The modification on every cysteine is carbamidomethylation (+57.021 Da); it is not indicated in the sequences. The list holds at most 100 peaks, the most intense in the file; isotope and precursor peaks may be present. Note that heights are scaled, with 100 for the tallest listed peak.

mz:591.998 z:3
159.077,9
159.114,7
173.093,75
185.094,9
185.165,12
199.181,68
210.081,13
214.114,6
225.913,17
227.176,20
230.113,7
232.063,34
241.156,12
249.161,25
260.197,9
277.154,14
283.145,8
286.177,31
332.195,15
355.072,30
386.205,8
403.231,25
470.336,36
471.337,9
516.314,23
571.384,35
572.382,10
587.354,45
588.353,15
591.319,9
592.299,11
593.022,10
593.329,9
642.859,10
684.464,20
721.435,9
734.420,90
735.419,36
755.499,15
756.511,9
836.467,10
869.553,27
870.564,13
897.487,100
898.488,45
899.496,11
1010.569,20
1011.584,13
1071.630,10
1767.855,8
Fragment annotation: 260.197 -> y2, 470.336 -> y4, 571.384 -> y5, 684.464 -> y6, 755.499 -> y7, 869.553 -> y8, 1071.630 -> y10, 227.176 -> b2, 199.181 -> a2, 230.113 -> int SAA, 286.177 -> int AIT, 471.337 -> y4 isotope, 870.564 -> y8 isotope
Matches:
* IISAASCTTNAITPILK | 0.99
Modified residues: only the fixed ones
Chemical formula: C77H136N20O25S
Theoretical neutral mass: 1772.9706 Da
Matched intensity: 27%
Bond coverage: 8 of 16
Measured neutral mass: 1772.972 Da

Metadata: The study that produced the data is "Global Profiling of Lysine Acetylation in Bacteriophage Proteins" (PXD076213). Proteolytic enzyme: trypsin. Precursors were fragmented using HCD; instrument: Q Exactive HF.